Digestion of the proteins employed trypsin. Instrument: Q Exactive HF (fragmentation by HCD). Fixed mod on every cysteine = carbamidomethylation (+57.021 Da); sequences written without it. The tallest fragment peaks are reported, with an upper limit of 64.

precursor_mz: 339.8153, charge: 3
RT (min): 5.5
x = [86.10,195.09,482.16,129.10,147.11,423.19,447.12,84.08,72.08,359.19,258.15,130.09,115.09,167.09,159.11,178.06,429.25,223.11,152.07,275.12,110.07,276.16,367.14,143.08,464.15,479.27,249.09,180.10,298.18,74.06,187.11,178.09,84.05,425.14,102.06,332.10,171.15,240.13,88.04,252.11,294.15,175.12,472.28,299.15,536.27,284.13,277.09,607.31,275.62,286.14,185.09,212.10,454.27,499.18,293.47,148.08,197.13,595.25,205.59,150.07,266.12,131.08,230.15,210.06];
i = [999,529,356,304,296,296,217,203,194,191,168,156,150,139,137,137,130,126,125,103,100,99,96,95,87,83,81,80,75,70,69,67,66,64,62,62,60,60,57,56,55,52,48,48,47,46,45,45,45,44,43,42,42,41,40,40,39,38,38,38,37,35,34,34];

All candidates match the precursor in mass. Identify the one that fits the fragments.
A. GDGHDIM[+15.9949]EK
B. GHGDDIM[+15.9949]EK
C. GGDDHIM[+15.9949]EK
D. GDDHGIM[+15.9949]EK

GHGDDIM[+15.9949]EK, choice B. How many b and y ions does each candidate match? 9 for A, 11 for B, 8 for C and 9 for D.

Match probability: 99%
Ions assigned: 74.06 -> y1(2+) | 84.05 -> E-H2O immonium | 84.08 -> K-NH3 immonium | 86.10 -> L/I immonium | 88.04 -> D immonium | 102.06 -> E immonium | 110.07 -> H immonium | 129.10 -> y1-H2O | 130.09 -> y1-NH3 | 147.11 -> y1 | 167.09 -> a2 | 180.10 -> y3-CH4SO(2+) | 195.09 -> b2 | 212.10 -> y3(2+) | 249.09 -> internal M[+15.9949]E-CO | 252.11 -> b3 | 258.15 -> y2-H2O | 275.12 -> y7(3+) | 276.16 -> y2 | 277.09 -> internal M[+15.9949]E | 359.19 -> y3-CH4SO | 367.14 -> b4 | 423.19 -> y3 | 425.14 -> internal HGDD | 464.15 -> b5-H2O | 472.28 -> y4-CH4SO | 482.16 -> b5 | 536.27 -> y4 | 595.25 -> b6